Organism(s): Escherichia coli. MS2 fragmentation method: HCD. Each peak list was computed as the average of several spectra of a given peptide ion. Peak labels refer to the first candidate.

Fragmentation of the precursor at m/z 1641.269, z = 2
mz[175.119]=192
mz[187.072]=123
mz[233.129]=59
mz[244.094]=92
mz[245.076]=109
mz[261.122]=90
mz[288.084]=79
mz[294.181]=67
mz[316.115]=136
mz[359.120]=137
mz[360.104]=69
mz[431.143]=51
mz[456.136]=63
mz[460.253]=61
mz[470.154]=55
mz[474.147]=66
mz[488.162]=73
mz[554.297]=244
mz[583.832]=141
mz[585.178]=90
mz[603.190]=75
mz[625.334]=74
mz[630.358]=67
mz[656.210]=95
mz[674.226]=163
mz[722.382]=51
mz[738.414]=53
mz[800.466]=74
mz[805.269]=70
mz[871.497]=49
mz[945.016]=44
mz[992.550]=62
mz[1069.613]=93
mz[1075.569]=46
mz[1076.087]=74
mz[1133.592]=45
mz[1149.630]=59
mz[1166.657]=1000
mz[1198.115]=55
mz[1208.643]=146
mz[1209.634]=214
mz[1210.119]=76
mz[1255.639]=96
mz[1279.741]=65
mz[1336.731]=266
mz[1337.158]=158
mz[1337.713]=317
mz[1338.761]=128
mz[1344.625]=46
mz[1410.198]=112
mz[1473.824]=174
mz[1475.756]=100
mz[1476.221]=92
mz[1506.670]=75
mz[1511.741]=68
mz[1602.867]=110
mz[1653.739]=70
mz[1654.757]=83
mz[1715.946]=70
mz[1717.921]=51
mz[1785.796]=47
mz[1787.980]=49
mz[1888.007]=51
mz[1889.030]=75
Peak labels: {"175.12": "y1 +R", "460.25": "y4 +GID", "630.36": "y6 +GI", "800.47": "y8 +GL", "871.50": "y9 +A", "1069.61": "y11 +PT", "1166.66": "y12 +P", "1279.74": "y13 +L", "1473.82": "y15 +HG", "1602.87": "y16 +E", "1715.95": "y17 +L", "1888.01": "y19 +TA", "1410.20": "y26 2+", "245.08": "b2 +DE", "316.12": "b3 +A", "1149.63": "y12-NH3", "360.10": "internal DED", "1889.03": "y19 iso1"}
Likeliest peptide: DEAM(ox)FYDEDYVTALEHGLPPTAGLGIGIDR [very strong]
Mods: oxidation on M4
Chemical formula: C145H217N35O50S
Matched intensity: 37%
Protein: Lysine--tRNA ligase (lysS, P0A8N3)
Location: 452-481
Species: Escherichia coli
Residues whose order the peaks leave open: D1-E2, F5-V11, T12-A13, H16-G17, P20-T21, G23-L24, G25-I26, G27-D29